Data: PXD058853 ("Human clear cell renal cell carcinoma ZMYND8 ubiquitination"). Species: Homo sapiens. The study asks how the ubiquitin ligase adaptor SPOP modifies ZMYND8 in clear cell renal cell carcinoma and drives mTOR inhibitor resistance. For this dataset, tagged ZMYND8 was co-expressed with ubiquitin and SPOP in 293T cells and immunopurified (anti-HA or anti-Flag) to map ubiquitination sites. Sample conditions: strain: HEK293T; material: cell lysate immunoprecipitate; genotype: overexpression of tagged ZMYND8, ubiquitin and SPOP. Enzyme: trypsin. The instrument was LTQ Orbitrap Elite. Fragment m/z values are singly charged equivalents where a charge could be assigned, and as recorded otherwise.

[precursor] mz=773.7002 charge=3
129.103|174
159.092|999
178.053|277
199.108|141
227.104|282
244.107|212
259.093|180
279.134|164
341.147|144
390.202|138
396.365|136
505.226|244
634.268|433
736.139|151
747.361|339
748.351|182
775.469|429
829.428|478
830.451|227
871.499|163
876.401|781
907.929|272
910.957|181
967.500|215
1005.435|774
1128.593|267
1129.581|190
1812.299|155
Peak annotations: 390.202 y3; 505.226 y4; 634.268 y5; 747.361 y6; 876.401 y7; 1005.435 y8; 829.428 b7; 1128.593 b10; 907.929 b15++; 129.103 y1-H2O; 244.107 y4-H2O++; 259.093 int(EE); 159.092 Imm-W
Suggested sequence: KIEDLTELEGWEELEDNEK
Match confidence: 0.90
Alternatives: -
Elemental formula: C100H155N23O40
Calculated mass: 2318.0802 Da
Explained intensity: 64%
Bond coverage: 8 of 18
Protein: DNA ligase 3 (LIG3, P49916)
Residues: 156-174
Taxon: Homo sapiens
Measured neutral mass: 2318.079 Da
Order taken from the database: K1-E7, L8-G10, N17-K19